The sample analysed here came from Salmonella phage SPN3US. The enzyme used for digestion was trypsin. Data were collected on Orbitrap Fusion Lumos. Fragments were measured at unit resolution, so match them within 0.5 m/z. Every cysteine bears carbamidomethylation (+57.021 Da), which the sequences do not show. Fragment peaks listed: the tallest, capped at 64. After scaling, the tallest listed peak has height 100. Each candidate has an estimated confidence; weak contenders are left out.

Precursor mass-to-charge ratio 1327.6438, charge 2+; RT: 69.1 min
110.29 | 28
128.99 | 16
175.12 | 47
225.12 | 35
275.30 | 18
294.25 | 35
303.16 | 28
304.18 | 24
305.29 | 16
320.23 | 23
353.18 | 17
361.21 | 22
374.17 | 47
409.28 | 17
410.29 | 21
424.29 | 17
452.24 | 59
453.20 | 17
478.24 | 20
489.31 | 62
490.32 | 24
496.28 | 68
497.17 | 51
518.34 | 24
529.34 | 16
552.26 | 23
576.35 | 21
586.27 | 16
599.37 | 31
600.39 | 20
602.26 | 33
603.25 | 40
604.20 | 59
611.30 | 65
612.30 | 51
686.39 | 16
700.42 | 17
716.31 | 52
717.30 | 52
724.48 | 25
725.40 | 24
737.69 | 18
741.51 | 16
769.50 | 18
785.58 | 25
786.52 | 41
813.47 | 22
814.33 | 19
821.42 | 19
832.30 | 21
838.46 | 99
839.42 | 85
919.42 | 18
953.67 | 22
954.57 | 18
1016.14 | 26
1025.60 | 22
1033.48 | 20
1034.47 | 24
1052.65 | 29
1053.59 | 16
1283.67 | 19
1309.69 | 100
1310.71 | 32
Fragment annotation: 175.12 -> y1, 225.12 -> b2, 304.18 -> y2, 353.18 -> b3, 361.21 -> y3, 424.29 -> a4, 452.24 -> b4, 453.20 -> b4 isotope, 586.27 -> y5-NH3, 599.37 -> b5, 603.25 -> y5, 686.39 -> b6, 716.31 -> b13(2+), 769.50 -> b7-H2O, 821.42 -> y7-H2O, 1053.59 -> y9, 1310.71 -> y12
Sequence: HSQVFSTAEDNQSAVTIHVLQ[+0.9840]GER
Estimated confidence: uncertain
Could also be: HSQVFSTAEDNQ[+0.9840]SAVTIHVLQGER, outside chance; HSQVFSTAEDN[+0.9840]QSAVTIHVLQGER, outside chance
Same sequence; the site is what is uncertain.
Measured neutral mass: 2653.273 Da